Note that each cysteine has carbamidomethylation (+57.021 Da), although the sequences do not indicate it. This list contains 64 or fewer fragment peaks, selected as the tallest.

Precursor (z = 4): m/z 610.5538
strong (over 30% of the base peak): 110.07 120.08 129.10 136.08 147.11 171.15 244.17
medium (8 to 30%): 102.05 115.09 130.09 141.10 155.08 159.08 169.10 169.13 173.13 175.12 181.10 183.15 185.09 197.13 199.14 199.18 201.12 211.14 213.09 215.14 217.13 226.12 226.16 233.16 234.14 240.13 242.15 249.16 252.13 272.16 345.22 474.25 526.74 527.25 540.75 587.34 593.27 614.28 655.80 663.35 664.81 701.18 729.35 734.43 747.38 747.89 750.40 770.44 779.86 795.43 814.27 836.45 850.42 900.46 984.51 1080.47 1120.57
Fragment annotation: 120.08 [immonium F], 129.10 [y1-H2O+], 136.08 [immonium Y], 244.17 [y2+], 110.07 [immonium H], 147.11 [y1+], 750.40 [y6+], 130.09 [y1-NH3+], 474.25 [y4+], 655.80 [b13-H2O++], 345.22 [y3+], 664.81 [b13++], 540.75 [b11++], 614.28 [b12++], 779.86 [b15-H2O++], 226.16 [y2-H2O+], 587.34 [y5+], 1080.47 [b11+], 102.05 [immonium E]
Top candidate: GGDENRGVTGHFTFTLYLETPK [probable]
PTMs: none
Precursor error: -0.2 ppm
Intensity explained: 47%
Bond coverage: 9 of 21
Precursor neutral mass: 2438.186 Da
Order taken from the database: G1-H11, F14-L16

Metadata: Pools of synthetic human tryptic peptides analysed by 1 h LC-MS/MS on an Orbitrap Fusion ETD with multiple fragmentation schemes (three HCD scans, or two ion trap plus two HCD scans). Fragmentation was carried out by HCD. The peptides are synthetic standards.